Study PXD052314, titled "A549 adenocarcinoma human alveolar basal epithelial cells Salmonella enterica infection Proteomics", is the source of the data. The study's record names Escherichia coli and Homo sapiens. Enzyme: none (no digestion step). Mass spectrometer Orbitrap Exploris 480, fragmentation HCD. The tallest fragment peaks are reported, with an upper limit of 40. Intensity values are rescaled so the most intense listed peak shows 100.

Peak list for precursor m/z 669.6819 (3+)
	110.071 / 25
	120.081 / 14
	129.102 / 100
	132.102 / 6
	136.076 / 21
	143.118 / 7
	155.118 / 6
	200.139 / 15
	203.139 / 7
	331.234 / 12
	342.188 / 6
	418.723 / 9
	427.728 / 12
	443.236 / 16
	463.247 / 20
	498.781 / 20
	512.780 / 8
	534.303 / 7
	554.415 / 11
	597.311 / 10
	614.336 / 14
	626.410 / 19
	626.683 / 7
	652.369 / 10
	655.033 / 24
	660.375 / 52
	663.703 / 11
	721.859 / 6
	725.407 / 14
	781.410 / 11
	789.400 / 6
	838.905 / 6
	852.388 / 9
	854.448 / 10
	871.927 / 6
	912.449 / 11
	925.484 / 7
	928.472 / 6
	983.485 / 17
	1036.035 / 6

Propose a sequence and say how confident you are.
ANRTPGKEAVAMESYAKAL
Reliability: 99%

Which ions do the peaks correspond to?
m/z 132.102: y1
m/z 136.076: Imm-Y
m/z 203.139: y2
m/z 331.234: y3
m/z 342.188: b3
m/z 418.723: b8-H2O^2
m/z 427.728: b8^2
m/z 443.236: b4
m/z 463.247: b9^2
m/z 512.780: b10^2
m/z 597.311: b6
m/z 652.369: y6
m/z 721.859: b14^2
m/z 725.407: b7
m/z 781.410: y7
m/z 838.905: b16^2
m/z 854.448: b8
m/z 912.449: y8
m/z 925.484: b9
m/z 983.485: y9